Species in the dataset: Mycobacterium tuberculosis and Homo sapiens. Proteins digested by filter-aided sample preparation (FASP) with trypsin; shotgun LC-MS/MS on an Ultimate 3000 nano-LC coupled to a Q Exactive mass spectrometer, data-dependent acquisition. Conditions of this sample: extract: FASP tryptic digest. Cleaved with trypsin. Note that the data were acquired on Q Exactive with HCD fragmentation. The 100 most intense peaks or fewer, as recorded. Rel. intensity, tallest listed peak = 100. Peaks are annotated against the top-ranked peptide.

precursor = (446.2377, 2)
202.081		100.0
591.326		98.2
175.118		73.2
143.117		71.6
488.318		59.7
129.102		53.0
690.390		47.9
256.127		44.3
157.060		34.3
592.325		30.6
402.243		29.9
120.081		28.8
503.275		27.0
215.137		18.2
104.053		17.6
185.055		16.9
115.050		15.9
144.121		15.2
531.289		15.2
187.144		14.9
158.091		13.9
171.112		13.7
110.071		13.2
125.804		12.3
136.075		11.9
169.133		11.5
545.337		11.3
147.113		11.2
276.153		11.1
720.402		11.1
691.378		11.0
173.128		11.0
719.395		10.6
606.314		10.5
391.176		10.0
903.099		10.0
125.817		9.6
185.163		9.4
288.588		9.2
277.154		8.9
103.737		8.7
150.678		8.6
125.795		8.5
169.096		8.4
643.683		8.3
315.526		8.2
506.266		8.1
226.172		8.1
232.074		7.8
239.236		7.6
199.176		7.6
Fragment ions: y1 175.118, y4 488.318, y5 591.326, y6 690.390, b2 202.081, y1-NH3 158.091, b2-NH3 185.055, y5 isotope 592.325
First choice: SNVCTLVR (strong)
Molecular formula: C36H66N12O12S | Calculated mass: 890.4644 Da | Matched intensity: 39% | Neutral mass: 890.461 Da